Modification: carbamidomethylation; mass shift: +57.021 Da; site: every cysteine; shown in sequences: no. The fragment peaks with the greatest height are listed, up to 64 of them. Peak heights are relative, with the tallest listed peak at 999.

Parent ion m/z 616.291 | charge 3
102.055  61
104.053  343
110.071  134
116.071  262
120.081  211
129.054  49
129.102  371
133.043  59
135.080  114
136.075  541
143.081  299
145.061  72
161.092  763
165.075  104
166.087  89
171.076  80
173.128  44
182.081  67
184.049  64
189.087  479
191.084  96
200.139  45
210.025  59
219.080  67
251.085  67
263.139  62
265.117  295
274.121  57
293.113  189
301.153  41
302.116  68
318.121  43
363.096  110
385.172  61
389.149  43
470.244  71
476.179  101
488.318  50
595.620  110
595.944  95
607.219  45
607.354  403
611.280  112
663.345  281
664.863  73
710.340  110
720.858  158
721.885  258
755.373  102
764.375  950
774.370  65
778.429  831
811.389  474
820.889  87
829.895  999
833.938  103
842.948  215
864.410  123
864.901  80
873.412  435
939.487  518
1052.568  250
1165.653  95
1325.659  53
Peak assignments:
Imm-E	102.055
Imm-M	104.053
Imm-C(cam)	133.043
Imm-Y	136.075
a2+	161.092
b2-H2O+	171.076
y1+	182.081
b2+	189.087
SM-CO internal	191.084
SM internal	219.080
CL internal	274.121
b3-H2O+	302.116
SDC internal	363.096
b4-H2O+	389.149
y8++	470.244
SDCL internal	476.179
y5+	611.280
y11++	663.345
y6+	710.340
y12++	720.858
y13-H2O++	755.373
y13++	764.375
y7+	811.389
y14-H2O++	820.889
y14++	829.895
y15-H2O++	864.410
y15-NH3++	864.901
y15++	873.412
y8+	939.487
y9+	1052.568
y10+	1165.653
Assignment: TSMSDCLIKTVRSEGY
Probability correct: 99%
Formula: C76H127N21O28S2
Theoretical neutral mass: 1845.8601 Da
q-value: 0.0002
Source protein: Mitochondrial glutamate carrier 1 (SLC25A22, Q9H936)
Position in protein: 47-62
Taxon: Homo sapiens

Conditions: The sample under study is from Homo sapiens. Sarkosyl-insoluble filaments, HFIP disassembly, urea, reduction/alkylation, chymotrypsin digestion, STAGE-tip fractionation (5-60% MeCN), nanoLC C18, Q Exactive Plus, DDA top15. The enzyme used for digestion was chymotrypsin. Instrument and fragmentation method: Q Exactive Plus, HCD.